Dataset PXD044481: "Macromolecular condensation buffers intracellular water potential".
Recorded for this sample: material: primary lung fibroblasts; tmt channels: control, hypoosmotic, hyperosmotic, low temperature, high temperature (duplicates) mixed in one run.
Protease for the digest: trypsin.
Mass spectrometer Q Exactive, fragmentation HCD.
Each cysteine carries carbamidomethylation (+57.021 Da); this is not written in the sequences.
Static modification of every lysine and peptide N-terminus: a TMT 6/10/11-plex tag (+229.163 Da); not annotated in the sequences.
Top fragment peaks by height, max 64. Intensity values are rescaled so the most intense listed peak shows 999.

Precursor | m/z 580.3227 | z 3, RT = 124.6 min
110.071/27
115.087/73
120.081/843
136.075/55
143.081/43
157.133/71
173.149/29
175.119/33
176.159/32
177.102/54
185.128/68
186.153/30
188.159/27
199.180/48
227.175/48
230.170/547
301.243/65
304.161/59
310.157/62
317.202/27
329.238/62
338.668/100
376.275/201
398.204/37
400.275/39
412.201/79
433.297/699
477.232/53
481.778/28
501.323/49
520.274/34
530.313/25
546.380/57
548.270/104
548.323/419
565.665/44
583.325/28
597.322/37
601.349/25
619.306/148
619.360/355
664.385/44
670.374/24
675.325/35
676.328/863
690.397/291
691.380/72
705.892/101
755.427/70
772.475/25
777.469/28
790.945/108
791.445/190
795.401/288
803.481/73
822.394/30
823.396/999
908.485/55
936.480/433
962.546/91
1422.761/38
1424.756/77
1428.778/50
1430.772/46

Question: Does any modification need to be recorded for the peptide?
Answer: Nope.

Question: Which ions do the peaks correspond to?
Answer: y1 +K 376.275, y2 +G 433.297, y3 +D 548.323, y4 +A 619.360, y5 +A 690.397, y6 +L 803.481, y12 1422.761, b1 +S 317.202, b2 +C 477.232, b3 +A 548.270, b4 +A 619.306, b5 +G 676.328, b6 +F 823.396, b7 +L 936.480, y3-H2O 530.313, y4-H2O 601.349, a3 520.274, a6 795.401, a7 908.485, int AA-CO 115.087, int AA 143.081, int LA-CO 157.133, int LA 185.128, int LL-CO 199.180, int LL 227.175, immonium F 120.081, tag ion 230.170

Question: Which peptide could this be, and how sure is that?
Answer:
* SCAAGFLLAADGK (prob. 0.99)

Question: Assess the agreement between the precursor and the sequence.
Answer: The error is -1.5 ppm, given a calculated m/z of 580.3236.

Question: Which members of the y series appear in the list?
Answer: y1, y2, y3, y4, y5, y6 and y12.